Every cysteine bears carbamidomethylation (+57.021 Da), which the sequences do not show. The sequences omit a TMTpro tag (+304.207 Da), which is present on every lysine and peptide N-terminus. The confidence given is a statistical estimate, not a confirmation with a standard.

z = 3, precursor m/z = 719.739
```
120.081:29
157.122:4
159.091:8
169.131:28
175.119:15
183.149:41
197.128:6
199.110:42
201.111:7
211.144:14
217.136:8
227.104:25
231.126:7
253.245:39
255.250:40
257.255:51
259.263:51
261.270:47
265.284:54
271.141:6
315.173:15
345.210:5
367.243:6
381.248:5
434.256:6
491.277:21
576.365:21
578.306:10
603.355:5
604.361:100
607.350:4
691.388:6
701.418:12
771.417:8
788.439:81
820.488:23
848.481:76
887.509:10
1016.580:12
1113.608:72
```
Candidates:
1. EGIPFPVPEVPLAFQGR, probability 0.99
Mods: only the fixed ones | Calculated mass: 2156.1955 Da | Explained intensity: 57% | Backbone bonds with an ion: 11 of 16 | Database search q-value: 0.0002 | From protein: Interferon-induced 35 kDa protein-like (Ifi35, G3HM02) | Neutral mass: 2156.195 Da | Order taken from the database: P6-V7, P8-E9, A13-G16
Ion assignments: 175.119: y1 | 578.306: y5 | 691.388: y6 | 788.439: y7 | 887.509: y8 | 1113.608: y10 | 434.256: b1 | 491.277: b2 | 604.361: b3 | 701.418: b4 | 848.481: b5 | 771.417: y7-NH3 | 576.365: a3 | 820.488: a5 | 183.149: internal-IP-CO | 197.128: internal-PV | 211.144: internal-IP | 227.104: internal-PE | 381.248: internal-VPLA | 120.081: imm F

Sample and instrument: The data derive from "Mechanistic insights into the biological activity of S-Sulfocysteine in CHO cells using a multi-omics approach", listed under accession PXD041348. The sample was sourced from Cricetulus griseus. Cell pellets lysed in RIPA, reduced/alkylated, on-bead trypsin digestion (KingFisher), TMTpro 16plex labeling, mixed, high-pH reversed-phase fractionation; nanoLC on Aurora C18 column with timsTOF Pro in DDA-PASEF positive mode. Conditions of this sample: run type: fraction series; strain: CHO-K1 GS; material: cells; extract: tryptic peptides, high pH reversed-phase fraction; fraction: fraction 3. The protease used was trypsin. Tandem mass spectra were obtained on timsTOF Pro.